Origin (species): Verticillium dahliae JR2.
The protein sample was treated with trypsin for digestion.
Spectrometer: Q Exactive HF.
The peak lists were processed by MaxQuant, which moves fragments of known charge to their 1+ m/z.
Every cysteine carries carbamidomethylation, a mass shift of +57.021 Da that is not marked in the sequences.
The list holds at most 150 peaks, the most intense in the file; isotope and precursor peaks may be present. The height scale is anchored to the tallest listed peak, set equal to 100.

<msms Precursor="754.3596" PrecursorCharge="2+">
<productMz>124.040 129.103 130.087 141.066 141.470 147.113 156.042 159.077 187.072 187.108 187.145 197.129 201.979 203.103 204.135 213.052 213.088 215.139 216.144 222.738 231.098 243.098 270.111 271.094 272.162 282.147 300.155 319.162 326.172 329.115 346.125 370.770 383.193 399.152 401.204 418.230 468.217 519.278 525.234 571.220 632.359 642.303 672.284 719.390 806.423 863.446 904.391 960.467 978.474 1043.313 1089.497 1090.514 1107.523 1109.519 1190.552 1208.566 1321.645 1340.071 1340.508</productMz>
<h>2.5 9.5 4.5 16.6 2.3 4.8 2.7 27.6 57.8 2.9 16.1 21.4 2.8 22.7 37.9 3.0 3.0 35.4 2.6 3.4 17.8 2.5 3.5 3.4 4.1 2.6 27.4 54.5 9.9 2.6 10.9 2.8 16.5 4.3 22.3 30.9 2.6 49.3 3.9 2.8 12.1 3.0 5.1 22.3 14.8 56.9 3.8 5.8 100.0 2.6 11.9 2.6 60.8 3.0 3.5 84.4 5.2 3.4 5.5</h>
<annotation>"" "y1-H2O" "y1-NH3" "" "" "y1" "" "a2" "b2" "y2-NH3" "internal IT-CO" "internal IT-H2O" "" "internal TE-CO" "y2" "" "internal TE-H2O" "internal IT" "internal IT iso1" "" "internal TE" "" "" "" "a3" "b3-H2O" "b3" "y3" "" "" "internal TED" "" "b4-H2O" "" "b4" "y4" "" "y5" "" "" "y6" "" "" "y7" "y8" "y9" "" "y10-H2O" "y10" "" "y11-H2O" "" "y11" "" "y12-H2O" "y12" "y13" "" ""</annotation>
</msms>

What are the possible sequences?
  GEITEDGSSLTVN[+0.9840]GK | 99%

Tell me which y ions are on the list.
y1, y2, y3, y4, y5, y6, y7, y8, y9, y10, y11, y12 and y13.